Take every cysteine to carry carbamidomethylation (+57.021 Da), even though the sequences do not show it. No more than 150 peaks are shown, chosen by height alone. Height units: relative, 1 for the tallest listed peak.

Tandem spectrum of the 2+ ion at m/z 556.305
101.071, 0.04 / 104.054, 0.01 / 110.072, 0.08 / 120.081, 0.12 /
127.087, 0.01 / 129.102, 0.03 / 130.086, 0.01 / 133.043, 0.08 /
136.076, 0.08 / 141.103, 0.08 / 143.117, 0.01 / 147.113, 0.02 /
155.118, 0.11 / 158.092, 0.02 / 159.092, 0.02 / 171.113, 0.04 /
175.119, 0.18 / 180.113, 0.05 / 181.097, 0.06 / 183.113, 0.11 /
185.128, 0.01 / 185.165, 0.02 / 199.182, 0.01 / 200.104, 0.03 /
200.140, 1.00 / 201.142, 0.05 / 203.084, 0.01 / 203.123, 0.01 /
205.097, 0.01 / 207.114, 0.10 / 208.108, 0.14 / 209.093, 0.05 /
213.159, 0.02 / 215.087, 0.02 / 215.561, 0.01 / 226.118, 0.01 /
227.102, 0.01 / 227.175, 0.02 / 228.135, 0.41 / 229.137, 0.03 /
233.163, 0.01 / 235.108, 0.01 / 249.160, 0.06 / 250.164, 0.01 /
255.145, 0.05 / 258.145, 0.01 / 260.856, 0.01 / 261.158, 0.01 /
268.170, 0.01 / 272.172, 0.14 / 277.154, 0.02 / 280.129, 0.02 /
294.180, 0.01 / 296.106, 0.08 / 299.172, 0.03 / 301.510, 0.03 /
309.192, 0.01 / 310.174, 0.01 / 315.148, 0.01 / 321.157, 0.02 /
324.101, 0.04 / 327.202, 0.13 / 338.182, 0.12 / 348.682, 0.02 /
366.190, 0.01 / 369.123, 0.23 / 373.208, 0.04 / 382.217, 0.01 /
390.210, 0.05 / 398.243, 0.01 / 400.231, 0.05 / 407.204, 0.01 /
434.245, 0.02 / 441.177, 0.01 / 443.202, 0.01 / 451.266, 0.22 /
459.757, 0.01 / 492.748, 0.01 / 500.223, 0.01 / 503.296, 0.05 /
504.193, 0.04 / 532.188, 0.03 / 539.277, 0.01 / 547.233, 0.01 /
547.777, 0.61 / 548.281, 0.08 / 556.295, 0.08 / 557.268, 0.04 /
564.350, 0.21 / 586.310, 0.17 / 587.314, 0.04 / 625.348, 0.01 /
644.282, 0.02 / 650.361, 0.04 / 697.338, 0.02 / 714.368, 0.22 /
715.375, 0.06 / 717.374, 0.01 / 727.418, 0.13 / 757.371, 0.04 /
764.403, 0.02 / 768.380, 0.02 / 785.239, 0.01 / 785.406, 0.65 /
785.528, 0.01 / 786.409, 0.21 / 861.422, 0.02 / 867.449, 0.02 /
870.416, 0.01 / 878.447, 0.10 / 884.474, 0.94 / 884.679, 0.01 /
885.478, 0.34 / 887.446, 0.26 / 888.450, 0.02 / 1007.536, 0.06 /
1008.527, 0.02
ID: NIVAQWQPR
Probability correct: 99%
Mods: none; Chemical formula: C50H78N16O13; Calculated monoisotopic mass: 1110.5934 Da; Matched intensity: 54%; Bonds covered: 7 of 8; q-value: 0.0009; Taxon: Gallus gallus; Order taken from the database: N1-I2
Matched peaks: 101.07 [immonium Q], 143.12 [internal VA-CO], 158.09 [y(1)-NH3], 159.09 [immonium W], 171.11 [internal VA], 175.12 [y(1)], 185.17 [internal IV-CO], 200.10 [internal AQ], 200.14 [a(2)], 201.14 [a(2) isotope], 213.16 [internal IV], 226.12 [internal QP], 228.14 [b(2)], 229.14 [b(2) isotope], 255.15 [y(2)-NH3], 272.17 [y(2)], 299.17 [internal VAQ], 309.19 [b(3)-H2O], 310.17 [b(3)-NH3], 315.15 [internal QW], 327.20 [b(3)], 382.22 [y(3)-H2O], 398.24 [b(4)], 400.23 [y(3)], 443.20 [internal QWQ], 586.31 [y(4)], 587.31 [y(4) isotope], 697.34 [y(5)-NH3], 714.37 [y(5)], 715.38 [y(5) isotope], 768.38 [y(6)-NH3], 785.41 [y(6)], 786.41 [y(6) isotope], 867.45 [y(7)-NH3], 884.47 [y(7)], 885.48 [y(7) isotope]

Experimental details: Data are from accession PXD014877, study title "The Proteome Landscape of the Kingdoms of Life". Sample details: organism: Gallus gallus; fraction: high-pH fraction 7. enzyme=trypsin. The spectra come from Q Exactive, and fragmentation was by HCD.